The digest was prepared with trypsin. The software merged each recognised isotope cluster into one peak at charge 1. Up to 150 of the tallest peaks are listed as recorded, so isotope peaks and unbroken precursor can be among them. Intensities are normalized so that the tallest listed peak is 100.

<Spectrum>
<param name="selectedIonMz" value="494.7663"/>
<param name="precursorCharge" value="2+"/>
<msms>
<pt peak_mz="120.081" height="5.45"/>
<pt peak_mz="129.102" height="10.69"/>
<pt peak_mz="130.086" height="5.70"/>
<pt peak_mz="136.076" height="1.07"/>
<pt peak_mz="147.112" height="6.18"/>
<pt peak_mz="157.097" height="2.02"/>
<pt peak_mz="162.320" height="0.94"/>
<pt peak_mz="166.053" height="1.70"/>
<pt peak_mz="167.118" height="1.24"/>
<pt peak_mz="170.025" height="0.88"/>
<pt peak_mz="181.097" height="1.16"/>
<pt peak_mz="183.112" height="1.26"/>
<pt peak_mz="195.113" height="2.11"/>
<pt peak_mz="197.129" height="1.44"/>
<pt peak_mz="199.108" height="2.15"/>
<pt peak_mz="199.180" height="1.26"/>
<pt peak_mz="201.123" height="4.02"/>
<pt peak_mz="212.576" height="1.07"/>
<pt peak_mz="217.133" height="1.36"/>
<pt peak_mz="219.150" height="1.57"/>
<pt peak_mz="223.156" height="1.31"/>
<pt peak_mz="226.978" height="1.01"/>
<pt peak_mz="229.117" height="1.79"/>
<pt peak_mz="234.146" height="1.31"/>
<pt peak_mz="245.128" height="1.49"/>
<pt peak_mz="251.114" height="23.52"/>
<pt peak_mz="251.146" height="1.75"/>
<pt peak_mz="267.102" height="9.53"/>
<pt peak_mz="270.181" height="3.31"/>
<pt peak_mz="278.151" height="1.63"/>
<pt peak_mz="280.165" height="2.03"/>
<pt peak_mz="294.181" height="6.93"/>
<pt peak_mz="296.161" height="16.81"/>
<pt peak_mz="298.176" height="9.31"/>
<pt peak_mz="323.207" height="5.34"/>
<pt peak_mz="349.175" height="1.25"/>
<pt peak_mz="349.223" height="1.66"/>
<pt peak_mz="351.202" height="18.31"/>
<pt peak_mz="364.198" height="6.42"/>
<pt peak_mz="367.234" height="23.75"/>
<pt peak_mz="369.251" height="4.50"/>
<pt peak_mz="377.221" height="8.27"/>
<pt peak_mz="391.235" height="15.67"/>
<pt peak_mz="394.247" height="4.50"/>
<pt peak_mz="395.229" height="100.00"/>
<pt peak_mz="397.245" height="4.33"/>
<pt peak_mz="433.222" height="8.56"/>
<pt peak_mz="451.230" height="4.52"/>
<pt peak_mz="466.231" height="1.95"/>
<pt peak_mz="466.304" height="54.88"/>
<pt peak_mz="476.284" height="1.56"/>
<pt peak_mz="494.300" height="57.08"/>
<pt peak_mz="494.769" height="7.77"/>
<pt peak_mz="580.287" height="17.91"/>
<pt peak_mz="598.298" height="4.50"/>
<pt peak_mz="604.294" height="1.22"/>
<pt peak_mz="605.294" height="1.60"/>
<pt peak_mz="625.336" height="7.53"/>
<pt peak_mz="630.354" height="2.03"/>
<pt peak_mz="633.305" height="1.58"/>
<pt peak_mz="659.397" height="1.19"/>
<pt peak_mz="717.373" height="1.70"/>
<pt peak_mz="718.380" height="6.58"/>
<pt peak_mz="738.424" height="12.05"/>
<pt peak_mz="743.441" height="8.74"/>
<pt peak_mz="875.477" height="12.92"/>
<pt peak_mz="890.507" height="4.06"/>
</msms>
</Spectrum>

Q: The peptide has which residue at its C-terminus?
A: The residue is lysine (K).

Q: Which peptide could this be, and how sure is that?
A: [Acetyl]-AHISFPFK
Posterior probability: 0.99

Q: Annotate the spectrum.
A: 251.114: b2 | 580.287: b5-H2O | 391.235: y3 | 875.477: y7 | 738.424: y6 | 129.102: y1-H2O | 433.222: b4-H2O | 494.769: precursor 2+ | 625.336: y5 | 294.181: y2 | 364.198: b3 | 147.112: y1 | 130.086: y1-NH3 | 120.081: imm F | 451.230: b4 | 598.298: b5